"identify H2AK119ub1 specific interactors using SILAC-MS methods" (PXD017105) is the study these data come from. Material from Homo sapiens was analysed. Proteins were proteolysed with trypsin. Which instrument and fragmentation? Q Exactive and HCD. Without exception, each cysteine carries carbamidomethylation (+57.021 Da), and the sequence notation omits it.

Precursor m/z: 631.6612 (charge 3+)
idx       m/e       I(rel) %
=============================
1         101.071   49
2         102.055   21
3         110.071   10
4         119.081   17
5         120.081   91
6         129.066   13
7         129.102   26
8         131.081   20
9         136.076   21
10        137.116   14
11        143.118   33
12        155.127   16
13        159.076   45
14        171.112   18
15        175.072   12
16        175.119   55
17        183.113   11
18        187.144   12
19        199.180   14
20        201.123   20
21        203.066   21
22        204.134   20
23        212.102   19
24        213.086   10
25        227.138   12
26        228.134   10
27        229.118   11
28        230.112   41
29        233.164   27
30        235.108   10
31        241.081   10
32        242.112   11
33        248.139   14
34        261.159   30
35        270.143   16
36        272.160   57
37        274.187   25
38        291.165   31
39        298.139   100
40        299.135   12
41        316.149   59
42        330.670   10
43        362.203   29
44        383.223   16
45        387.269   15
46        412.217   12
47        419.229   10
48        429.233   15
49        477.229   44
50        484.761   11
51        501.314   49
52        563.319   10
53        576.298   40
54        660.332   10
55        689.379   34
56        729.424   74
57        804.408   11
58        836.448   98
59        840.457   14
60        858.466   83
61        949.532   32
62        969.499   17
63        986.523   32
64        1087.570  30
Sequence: TGLFSATQTQEVENLVR
Match confidence: very high, 99%
Formula: C81H133N23O29
Organism: Homo sapiens
Measured neutral mass: 1891.962 Da
Order taken from the database: T1-G2, S5-Q8, V12-E13
Identified fragments: 101.071 is imm(Q); 102.055 is imm(E); 120.081 is imm(F); 131.081 is a2; 159.076 is b2; 175.119 is y1; 272.160 is b3; 274.187 is y2; 387.269 is y3; 419.229 is b4; 484.761 is y8-H2O²⁺; 501.314 is y4; 660.332 is b7-H2O; 729.424 is y6; 840.457 is y7-H2O; 858.466 is y7; 969.499 is y8-NH3; 986.523 is y8; 1087.570 is y9